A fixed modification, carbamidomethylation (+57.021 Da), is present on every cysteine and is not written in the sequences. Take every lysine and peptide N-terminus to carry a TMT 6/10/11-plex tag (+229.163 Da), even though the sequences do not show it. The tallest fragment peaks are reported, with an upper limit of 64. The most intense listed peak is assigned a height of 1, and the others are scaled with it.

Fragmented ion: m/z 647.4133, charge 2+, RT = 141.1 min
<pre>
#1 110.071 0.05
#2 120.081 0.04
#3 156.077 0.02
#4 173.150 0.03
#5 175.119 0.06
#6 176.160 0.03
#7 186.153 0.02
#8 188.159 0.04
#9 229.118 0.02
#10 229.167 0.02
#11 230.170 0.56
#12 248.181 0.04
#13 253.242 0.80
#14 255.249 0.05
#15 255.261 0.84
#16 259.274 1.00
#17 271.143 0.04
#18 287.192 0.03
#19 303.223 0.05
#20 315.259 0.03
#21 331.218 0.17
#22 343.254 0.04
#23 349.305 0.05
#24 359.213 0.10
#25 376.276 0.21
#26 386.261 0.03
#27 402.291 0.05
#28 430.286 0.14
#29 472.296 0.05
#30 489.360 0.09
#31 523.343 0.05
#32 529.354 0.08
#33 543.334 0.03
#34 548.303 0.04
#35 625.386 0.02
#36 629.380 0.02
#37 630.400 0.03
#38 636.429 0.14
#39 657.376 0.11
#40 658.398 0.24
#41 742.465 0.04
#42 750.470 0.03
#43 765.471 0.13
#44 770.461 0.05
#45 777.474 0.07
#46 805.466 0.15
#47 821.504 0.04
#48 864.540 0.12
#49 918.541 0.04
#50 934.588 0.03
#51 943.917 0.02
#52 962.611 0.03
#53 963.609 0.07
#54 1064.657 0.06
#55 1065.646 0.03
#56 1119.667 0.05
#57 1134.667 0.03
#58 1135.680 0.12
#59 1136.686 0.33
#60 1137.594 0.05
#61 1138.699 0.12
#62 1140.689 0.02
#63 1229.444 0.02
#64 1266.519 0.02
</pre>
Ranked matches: {"TVVEFLK": 0.99}
Modifications: only the fixed ones
Bond coverage: 6 of 6
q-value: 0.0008
Precursor neutral mass: 1292.812 Da
Order not shown by the fragments: none
Annotated peaks: 120.081 = immonium F | 230.170 = cleaved tag | 303.223 = a1 | 331.218 = b1 | 376.276 = y1 | 402.291 = a2 | 430.286 = b2 | 489.360 = y2 | 529.354 = b3 | 630.400 = a4 | 636.429 = y3 | 658.398 = b4 | 765.471 = y4 | 777.474 = a5 | 805.466 = b5 | 864.540 = y5 | 963.609 = y6
Likely co-fragmented peptide: ELANIFK, charge 2, m/z 646.90; its peaks: 472.296 = b2 | 523.343 = y2 | 543.334 = b3 | 657.376 = b4 | 750.470 = y4 | 770.461 = b5 | 821.504 = y5 | 934.588 = y6

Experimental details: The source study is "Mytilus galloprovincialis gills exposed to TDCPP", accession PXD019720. The specimen is from Mytilus galloprovincialis. Sample details: run type: fraction series; material: gills; mixed conditions: control, solvent control (acetone) and TDCPP 10 µg/L at 7 and 28 days; extract: high pH reversed-phase peptide fraction; fraction: fraction 6. The proteins had been digested by trypsin. The mass spectrometer was LTQ Orbitrap Elite.